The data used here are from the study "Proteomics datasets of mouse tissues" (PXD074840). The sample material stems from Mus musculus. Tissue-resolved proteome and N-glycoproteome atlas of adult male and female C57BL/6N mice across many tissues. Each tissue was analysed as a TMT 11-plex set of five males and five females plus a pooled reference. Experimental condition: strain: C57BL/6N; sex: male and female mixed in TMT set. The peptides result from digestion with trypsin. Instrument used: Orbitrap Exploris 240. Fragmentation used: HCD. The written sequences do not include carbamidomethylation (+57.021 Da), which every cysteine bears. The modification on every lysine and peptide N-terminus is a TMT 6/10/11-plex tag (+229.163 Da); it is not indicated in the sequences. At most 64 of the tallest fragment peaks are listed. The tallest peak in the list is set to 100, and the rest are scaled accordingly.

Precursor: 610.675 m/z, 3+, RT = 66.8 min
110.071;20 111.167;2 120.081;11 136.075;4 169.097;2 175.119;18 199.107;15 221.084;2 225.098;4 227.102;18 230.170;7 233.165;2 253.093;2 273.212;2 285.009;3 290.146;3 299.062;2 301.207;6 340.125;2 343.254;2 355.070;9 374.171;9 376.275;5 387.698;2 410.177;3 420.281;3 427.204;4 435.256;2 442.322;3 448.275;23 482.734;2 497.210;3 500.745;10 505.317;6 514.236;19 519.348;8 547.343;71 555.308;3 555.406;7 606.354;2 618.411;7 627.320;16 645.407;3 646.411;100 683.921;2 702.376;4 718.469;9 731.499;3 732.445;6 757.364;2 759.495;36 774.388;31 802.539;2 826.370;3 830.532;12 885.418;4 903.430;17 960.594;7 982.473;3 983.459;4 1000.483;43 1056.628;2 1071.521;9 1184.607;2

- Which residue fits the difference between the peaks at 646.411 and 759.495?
  The gap comes to 113.084. The residue that fits is leucine or isoleucine (L/I), residue mass 113.084.

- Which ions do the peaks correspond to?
  175.12: y1, 290.15: y2, 427.20: y3, 514.24: y4, 627.32: y5, 774.39: y6, 387.70: y6++, 903.43: y7, 1000.48: y8, 500.75: y8++, 1071.52: y9, 1184.61: y10, 301.21: b1, 448.28: b2, 547.34: b3, 646.41: b4, 759.50: b5, 830.53: b6, 1056.63: b8, 410.18: y3-NH3, 497.21: y4-NH3, 757.36: y6-NH3, 885.42: y7-H2O, 982.47: y8-H2O, 983.46: y8-NH3, 273.21: a1, 420.28: a2, 519.35: a3, 731.50: a5, 802.54: a6, 169.10: int. AP, 199.11: int. PE-CO, 225.10: int. SH, 227.10: int. PE, 253.09: int. HD, 340.13: int. SHD, 374.17: int. PEF, 110.07: imm H, 120.08: imm F, 230.17: tag ion

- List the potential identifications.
  AFVVLAPEFLSHDR (prob. 0.99)
Probably mixed in: LVLYLEHNLEK/3 at m/z 610.37, with 376.28: y1, 442.32: b2, 505.32: y2, 555.41: b3, 718.47: b4, 732.45: y4, 960.59: b6